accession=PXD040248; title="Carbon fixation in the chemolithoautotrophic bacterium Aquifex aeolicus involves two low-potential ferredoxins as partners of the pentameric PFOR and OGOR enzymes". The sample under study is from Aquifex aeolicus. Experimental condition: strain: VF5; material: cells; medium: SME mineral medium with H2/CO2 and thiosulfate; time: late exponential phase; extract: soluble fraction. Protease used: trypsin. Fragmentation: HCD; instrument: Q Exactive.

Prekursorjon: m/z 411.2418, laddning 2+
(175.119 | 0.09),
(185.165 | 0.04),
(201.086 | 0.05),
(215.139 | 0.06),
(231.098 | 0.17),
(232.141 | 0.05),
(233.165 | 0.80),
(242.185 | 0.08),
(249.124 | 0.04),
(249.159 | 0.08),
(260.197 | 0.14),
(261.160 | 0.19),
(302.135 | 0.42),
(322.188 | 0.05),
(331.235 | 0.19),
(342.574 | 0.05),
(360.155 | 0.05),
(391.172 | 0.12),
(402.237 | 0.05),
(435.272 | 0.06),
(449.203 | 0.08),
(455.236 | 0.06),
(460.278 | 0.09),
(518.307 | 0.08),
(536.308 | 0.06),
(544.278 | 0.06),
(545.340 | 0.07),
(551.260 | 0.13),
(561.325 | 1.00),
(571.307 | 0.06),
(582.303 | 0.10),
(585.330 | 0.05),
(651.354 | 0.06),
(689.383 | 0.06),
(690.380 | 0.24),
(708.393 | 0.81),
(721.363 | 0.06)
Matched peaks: y2 +LK (260.197), y3 +A (331.235), y4 +E (460.278), y5 +T (561.325), y6 +F (708.393), b2 +LF (261.160), y2-H2O (242.185), y6-H2O (690.380), b5-H2O (544.278), a2 (233.165), parent-H2O++ (402.237), int EA (201.086), int TE (231.098), int FT (249.124), int TEA (302.135), int FTEA (449.203)
Top hit: LFTEALK (0.99)
Formula: C39H64N8O11; Intensity explained: 75%; Bonds covered: 5 of 6; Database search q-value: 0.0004; Species: Aquifex aeolicus; Neutral mass: 820.469 Da; Stretches of unproven order: L6-K7